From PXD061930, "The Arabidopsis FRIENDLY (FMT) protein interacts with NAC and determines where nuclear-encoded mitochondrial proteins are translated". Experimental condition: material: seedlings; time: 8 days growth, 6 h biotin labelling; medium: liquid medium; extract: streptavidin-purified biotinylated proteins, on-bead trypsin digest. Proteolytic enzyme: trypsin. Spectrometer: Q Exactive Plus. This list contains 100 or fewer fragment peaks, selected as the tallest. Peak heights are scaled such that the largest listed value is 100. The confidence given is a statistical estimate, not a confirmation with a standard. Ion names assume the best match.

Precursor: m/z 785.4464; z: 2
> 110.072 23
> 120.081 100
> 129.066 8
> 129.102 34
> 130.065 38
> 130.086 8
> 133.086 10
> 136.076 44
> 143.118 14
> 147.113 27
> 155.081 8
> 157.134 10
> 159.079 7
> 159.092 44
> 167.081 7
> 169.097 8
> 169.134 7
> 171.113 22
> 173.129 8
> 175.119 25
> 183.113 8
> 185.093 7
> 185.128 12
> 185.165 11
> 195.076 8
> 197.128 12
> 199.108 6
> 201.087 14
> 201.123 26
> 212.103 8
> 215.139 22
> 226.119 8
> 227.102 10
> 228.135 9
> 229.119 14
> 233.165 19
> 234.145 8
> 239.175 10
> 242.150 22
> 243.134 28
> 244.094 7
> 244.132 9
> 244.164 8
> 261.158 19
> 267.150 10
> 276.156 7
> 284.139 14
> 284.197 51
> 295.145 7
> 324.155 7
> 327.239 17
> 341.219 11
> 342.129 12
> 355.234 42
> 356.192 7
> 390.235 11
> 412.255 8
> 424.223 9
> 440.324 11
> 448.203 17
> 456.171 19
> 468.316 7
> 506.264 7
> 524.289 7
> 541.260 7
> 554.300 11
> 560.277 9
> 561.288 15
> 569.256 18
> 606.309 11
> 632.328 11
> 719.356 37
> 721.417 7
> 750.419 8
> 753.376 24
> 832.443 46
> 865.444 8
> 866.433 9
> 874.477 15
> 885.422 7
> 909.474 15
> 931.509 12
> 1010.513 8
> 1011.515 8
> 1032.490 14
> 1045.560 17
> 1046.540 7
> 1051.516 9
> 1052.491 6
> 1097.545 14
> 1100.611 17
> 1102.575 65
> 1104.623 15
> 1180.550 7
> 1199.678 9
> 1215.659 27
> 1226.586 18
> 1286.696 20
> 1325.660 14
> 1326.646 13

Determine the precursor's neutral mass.
Neutral mass = 2 × (m/z − 1.00728) = 1568.878 Da.

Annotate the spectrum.
y1-18 129.102 | y1-17 130.086 | a2 143.118 | y1 147.113 | b2 171.113 | internal ALG 242.150 | y2 276.156 | b3 284.197 | a4 327.239 | b4 355.234 | internal ALGN 356.192 | a5 440.324 | y4 448.203 | b5 468.316 | y5 561.288 | y6 632.328 | y7 719.356 | y8 832.443 | y9 931.509 | y10 1045.560 | y11 1102.575 | y12 1215.659 | y13 1286.696

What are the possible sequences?
1. GLLALGNVISALGDEK (confidence 99%)

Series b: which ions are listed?
b2, b3, b4 and b5.

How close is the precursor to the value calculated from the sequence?
From the calculated m/z, 785.4460, an error of +0.6 ppm follows.